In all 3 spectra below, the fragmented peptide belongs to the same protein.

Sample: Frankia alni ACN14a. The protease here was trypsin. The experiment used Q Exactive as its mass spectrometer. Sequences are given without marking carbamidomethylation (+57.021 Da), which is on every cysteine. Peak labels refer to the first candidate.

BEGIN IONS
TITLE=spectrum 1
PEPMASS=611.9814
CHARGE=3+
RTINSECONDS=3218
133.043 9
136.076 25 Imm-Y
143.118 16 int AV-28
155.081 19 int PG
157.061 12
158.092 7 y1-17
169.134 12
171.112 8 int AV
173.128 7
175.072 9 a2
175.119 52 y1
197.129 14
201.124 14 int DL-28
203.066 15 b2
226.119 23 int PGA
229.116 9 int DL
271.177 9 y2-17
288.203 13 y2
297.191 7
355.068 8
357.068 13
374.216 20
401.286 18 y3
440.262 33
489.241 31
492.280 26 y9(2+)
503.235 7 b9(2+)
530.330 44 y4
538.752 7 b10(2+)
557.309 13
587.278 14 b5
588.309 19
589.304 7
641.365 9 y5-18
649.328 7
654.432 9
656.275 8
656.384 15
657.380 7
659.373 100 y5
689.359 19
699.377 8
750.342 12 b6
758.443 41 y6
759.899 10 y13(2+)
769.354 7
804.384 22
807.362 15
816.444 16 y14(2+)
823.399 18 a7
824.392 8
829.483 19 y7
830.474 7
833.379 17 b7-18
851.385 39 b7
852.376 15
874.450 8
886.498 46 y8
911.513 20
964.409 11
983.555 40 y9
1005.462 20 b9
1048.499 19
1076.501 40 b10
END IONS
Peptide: SDLDRYTPGAVEELLR - very high

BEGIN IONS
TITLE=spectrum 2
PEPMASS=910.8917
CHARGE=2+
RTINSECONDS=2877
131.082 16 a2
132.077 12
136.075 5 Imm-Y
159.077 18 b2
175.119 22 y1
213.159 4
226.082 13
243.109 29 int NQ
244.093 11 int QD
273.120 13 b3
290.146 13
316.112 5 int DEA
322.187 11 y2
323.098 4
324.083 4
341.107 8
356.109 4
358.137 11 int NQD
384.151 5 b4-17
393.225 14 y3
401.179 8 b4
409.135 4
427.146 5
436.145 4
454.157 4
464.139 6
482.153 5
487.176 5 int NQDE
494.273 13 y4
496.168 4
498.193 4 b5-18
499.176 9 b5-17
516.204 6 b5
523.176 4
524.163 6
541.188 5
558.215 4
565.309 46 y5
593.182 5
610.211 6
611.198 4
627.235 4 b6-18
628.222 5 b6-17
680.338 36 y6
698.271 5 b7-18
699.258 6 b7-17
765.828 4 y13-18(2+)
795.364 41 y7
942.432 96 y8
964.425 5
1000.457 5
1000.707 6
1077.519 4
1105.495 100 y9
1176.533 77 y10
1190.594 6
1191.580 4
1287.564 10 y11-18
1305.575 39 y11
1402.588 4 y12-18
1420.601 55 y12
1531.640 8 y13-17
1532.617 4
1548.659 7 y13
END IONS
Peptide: SANQDEAYFDDATAFR - very high

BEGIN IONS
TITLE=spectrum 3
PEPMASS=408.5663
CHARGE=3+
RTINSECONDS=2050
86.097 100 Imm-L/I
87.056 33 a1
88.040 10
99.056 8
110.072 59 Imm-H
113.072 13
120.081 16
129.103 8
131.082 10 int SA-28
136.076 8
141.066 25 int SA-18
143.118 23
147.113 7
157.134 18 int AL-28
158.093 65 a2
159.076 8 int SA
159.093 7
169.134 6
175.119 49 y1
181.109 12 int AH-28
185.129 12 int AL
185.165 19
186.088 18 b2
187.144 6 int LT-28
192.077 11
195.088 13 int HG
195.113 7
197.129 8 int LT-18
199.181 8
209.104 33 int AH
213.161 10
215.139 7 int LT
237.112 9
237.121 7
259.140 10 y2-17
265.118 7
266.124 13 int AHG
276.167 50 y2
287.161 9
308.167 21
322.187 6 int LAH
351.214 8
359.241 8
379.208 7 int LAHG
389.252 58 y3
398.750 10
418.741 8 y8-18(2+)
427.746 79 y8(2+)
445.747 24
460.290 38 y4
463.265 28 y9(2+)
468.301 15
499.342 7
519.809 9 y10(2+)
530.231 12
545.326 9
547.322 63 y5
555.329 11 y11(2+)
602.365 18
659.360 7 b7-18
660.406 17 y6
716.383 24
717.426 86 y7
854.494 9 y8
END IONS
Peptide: NALAHGLSALTR - very high

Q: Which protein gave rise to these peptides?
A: Cytochrome P450 (FRAAL5275, Q0RF43).

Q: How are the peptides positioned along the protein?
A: NALAHGLSALTR (262-273), SDLDRYTPGAVEELLR (283-298), SANQDEAYFDDATAFR (334-349).

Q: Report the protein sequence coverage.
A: 10% of the sequence (44 out of 423 residues).